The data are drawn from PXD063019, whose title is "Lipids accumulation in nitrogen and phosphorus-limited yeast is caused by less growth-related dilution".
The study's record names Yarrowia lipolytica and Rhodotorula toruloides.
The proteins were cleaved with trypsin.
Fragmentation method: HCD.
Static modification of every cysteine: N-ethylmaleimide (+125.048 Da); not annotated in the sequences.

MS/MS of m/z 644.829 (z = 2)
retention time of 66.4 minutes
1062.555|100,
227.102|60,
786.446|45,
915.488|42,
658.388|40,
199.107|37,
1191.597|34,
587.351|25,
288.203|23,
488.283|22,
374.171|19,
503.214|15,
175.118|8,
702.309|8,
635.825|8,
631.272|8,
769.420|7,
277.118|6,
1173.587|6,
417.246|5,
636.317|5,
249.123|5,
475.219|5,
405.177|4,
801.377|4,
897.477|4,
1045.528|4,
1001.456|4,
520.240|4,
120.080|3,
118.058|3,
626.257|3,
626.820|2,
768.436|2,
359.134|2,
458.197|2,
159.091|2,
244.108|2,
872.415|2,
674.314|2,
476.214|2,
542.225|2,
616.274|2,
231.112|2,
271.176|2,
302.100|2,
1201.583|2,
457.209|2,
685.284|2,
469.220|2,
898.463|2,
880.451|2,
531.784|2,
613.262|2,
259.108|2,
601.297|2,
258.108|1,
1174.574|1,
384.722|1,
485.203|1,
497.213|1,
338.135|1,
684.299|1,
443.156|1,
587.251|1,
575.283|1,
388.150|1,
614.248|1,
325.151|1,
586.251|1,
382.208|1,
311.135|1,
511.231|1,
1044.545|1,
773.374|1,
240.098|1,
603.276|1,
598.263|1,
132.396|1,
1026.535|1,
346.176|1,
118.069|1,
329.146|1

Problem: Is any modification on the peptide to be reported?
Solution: No modifications to list.

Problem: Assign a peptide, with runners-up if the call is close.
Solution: PEFEQAVAEIR, near certain, 99%

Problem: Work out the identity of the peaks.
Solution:
* 120.080 = imm. F
* 175.118 = y1
* 199.107 = a2
* 227.102 = b2
* 240.098 = int(EQ-H2O)
* 249.123 = int(EF-CO)
* 258.108 = int(EQ)
* 259.108 = int(EF-H2O)
* 271.176 = y2-NH3
* 277.118 = int(EF)
* 288.203 = y2
* 311.135 = int(EQA-H2O)
* 329.146 = int(EQA)
* 346.176 = a3
* 374.171 = b3
* 384.722 = y7-H2O^2+
* 405.177 = int(FEQ)
* 417.246 = y3
* 475.219 = a4
* 476.214 = int(FEQA)
* 485.203 = b4-H2O
* 488.283 = y4
* 503.214 = b4
* 531.784 = y9^2+
* 587.351 = y5
* 603.276 = a5
* 613.262 = b5-H2O
* 614.248 = b5-NH3
* 631.272 = b5
* 635.825 = p-H2O^2+
* 636.317 = p-NH3^2+
* 658.388 = y6
* 674.314 = a6
* 684.299 = b6-H2O
* 685.284 = b6-NH3
* 702.309 = b6
* 768.436 = y7-H2O
* 769.420 = y7-NH3
* 786.446 = y7
* 801.377 = b7
* 872.415 = b8
* 897.477 = y8-H2O
* 898.463 = y8-NH3
* 915.488 = y8
* 1001.456 = b9
* 1044.545 = y9-H2O
* 1045.528 = y9-NH3
* 1062.555 = y9
* 1173.587 = y10-H2O
* 1174.574 = y10-NH3
* 1191.597 = y10

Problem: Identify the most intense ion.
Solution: m/z 1062.555 is assigned as y9, that is, the last 9 residues (FEQAVAEIR), charge 1+.

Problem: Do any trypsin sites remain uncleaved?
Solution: None.

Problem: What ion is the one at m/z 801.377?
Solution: The ion at m/z 801.377 is b7, corresponding to the first 7 residues (PEFEQAV), charge 1+.

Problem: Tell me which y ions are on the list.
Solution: y1, y2, y3, y4, y5, y6, y7, y8, y9 and y10.